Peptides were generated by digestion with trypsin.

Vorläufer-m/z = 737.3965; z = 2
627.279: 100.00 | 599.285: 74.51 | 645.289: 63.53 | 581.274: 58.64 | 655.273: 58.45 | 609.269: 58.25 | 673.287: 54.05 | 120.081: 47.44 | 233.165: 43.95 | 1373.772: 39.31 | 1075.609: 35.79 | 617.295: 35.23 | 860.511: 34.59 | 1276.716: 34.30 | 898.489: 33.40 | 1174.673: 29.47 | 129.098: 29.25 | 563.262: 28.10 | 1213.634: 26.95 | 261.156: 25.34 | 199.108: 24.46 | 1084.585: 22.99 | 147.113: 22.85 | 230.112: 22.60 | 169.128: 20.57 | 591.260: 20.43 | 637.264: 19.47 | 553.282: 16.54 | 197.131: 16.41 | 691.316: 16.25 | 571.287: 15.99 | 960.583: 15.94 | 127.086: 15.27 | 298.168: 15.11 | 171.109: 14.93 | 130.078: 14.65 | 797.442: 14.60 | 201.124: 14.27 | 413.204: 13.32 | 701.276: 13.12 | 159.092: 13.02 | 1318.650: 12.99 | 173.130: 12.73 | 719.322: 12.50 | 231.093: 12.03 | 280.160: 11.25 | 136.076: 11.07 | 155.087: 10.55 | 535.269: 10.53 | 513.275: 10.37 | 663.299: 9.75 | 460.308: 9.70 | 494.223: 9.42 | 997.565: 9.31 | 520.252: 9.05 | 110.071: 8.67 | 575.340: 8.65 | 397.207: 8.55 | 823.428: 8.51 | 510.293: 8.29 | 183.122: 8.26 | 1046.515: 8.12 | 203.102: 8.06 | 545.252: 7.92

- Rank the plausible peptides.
  FLESVTSSLLSYK (99%)

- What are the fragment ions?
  {"y1": 147.113, "y3": 397.207, "y4": 510.293, "y7": 797.442, "y8": 898.489, "y9": 997.565, "y10": 1084.585, "y11": 1213.634, "b2": 261.156, "a2": 233.165, "imm(F)": 120.081, "imm(Y)": 136.076}

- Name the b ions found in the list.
  b2.

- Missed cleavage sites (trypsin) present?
  No missed cleavages.